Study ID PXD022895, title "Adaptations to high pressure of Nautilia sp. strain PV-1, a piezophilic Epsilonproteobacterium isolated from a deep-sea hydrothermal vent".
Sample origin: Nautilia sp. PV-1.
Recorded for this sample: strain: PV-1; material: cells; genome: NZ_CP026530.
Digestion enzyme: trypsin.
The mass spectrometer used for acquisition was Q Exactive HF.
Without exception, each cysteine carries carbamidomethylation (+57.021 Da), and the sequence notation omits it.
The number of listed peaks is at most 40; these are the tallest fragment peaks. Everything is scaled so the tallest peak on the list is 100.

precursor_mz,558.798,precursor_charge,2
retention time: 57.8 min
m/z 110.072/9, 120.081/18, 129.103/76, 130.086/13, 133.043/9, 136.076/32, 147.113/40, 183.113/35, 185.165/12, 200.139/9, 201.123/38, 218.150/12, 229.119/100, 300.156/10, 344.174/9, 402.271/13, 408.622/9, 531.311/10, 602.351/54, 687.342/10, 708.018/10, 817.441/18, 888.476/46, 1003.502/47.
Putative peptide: IDASQAEAIAK
Estimated confidence: confident, 99%
Not ruled out: nothing close
Mods: none; Calculated mass: 1115.5823 Da; Matched intensity: 76%; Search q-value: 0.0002; Observed mass: 1115.581 Da; Order not fixed by the main ion series: S4-Q5, A8-I9
Fragment assignments: 129.103 -> y1-H2O | 130.086 -> y1-NH3 | 147.113 -> y1 | 200.139 -> y2-H2O | 201.123 -> a2 | 218.150 -> y2 | 229.119 -> b2 | 300.156 -> b3 | 402.271 -> y4 | 531.311 -> y5 | 602.351 -> y6 | 817.441 -> y8 | 888.476 -> y9 | 1003.502 -> y10